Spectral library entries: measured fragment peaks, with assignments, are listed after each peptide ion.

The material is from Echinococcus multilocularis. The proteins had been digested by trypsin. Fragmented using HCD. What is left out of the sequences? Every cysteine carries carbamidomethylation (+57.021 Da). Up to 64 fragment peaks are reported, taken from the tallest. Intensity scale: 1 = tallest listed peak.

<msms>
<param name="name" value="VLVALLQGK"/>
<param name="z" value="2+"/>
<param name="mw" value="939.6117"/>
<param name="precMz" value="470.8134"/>
<productMz>70.07 72.08 84.05 84.08 86.10 87.06 88.04 101.07 102.06 110.07 120.08 127.09 129.10 130.09 136.08 142.09 143.12 147.11 157.13 159.11 169.10 171.11 172.07 175.09 175.12 183.15 185.13 185.16 186.12 187.11 199.18 201.12 204.13 211.14 213.16 215.10 226.12 227.18 235.11 239.18 242.15 263.10 284.20 290.15 298.21 302.65 312.23 314.18 315.17 332.19 369.29 392.14 397.28 410.24 412.25 432.25 445.28 558.36 560.34 601.37 629.40 714.46 728.47 841.55</productMz>
<h>0.150 1.000 0.048 0.111 0.900 0.042 0.051 0.037 0.033 0.089 0.138 0.047 0.175 0.040 0.025 0.044 0.071 0.062 0.043 0.045 0.041 0.094 0.040 0.026 0.068 0.034 0.056 0.807 0.035 0.356 0.048 0.028 0.149 0.023 0.459 0.028 0.031 0.030 0.205 0.030 0.060 0.043 0.154 0.029 0.041 0.045 0.035 0.086 0.122 0.153 0.032 0.044 0.052 0.022 0.023 0.028 0.136 0.098 0.025 0.025 0.203 0.034 0.201 0.022</h>
<ion>"" "immonium V" "immonium Q-NH3" "immonium K-NH3" "immonium L/I" "" "" "immonium Q" "" "" "" "" "y1-H2O" "y1-NH3" "" "" "internal VA-CO" "y1" "internal AL-CO" "" "" "internal VA" "" "" "" "" "internal AL" "a2" "y2-H2O" "y2-NH3" "internal LL-CO" "" "y2" "" "b2" "" "" "internal LL" "" "" "internal LQ" "" "internal LVA" "" "internal ALL" "" "b3" "y3-H2O" "y3-NH3" "y3" "" "" "internal LVAL" "" "internal LLQG" "" "y4" "y5" "" "" "y6" "" "y7" "y8"</ion>
</msms>
Estimated confidence: confident, 99%

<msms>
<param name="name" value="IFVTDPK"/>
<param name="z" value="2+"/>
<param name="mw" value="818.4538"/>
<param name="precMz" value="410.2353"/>
<productMz>60.05 69.07 70.07 72.08 74.06 84.04 84.08 86.09 86.10 86.10 87.06 101.07 101.11 104.05 110.07 120.08 129.10 130.09 131.08 136.08 141.10 147.11 157.10 159.08 159.09 169.10 170.06 173.13 175.12 185.17 187.11 191.12 199.18 200.14 201.12 205.10 215.10 215.80 215.83 219.11 219.15 226.15 233.16 244.17 247.14 261.16 272.18 276.16 298.14 302.67 323.17 341.19 359.20 363.19 458.31 460.24 472.29 476.27 559.30 587.35 601.33 662.35 672.37 706.37</productMz>
<h>0.049 0.042 0.212 0.102 0.022 0.026 0.133 0.021 1.000 0.038 0.046 0.025 0.031 0.029 0.047 0.559 0.195 0.070 0.285 0.068 0.032 0.188 0.105 0.086 0.167 0.027 0.025 0.042 0.082 0.025 0.071 0.087 0.019 0.022 0.035 0.045 0.024 0.142 0.039 0.045 0.060 0.153 0.354 0.872 0.035 0.207 0.032 0.032 0.036 0.072 0.068 0.020 0.063 0.097 0.037 0.043 0.028 0.052 0.098 0.058 0.037 0.028 0.030 0.065</h>
<ion>"" "" "immonium P" "immonium V" "immonium T" "" "immonium K-NH3" "" "immonium L/I" "" "" "" "immonium K" "" "" "immonium F" "y1-H2O" "y1-NH3" "" "" "" "y1" "" "" "" "" "" "internal VT-CO" "" "" "" "" "" "" "internal VT" "" "" "" "" "" "internal FV-CO" "y2-H2O" "a2" "y2" "internal FV" "b2" "" "" "" "" "" "" "" "" "" "y4" "" "" "y5" "" "" "" "" "y6"</ion>
</msms>
Estimated confidence: confident, 99%